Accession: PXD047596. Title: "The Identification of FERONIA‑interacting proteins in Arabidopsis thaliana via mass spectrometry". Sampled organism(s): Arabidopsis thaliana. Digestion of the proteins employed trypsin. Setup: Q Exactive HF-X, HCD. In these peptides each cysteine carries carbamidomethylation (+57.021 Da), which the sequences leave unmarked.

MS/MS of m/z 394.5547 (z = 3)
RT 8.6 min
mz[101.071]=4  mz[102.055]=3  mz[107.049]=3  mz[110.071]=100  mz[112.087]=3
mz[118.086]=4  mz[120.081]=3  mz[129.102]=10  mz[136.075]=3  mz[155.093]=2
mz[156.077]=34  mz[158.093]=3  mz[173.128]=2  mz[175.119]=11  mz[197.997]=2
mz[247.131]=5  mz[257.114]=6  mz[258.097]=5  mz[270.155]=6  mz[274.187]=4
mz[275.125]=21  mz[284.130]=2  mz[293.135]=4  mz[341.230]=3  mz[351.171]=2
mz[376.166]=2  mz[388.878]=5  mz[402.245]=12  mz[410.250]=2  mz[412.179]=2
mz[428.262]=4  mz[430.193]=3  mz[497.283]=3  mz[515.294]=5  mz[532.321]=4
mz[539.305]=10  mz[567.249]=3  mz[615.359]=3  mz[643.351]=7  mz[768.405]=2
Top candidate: RALSSQHQVR
Estimated probability: 99%
Modifications: none
Chemical formula: C48H84N20O15
Monoisotopic mass: 1180.6425 Da
Precursor error: -0.2 ppm
Bond coverage: 7 of 9
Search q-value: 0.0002
Neutral mass: 1180.642 Da
Order not shown by the fragments: R1-L3
Peak labels: [(101.071, "imm Q"), (110.071, "imm H"), (112.087, "imm R-NH3"), (158.093, "y1-NH3"), (175.119, "y1"), (270.155, "y4^2"), (274.187, "y2"), (341.230, "b3"), (388.878, "prec-NH3^3"), (402.245, "y3"), (410.250, "b4-H2O"), (428.262, "b4"), (497.283, "b5-H2O"), (515.294, "b5"), (539.305, "y4"), (615.359, "a6"), (643.351, "b6")]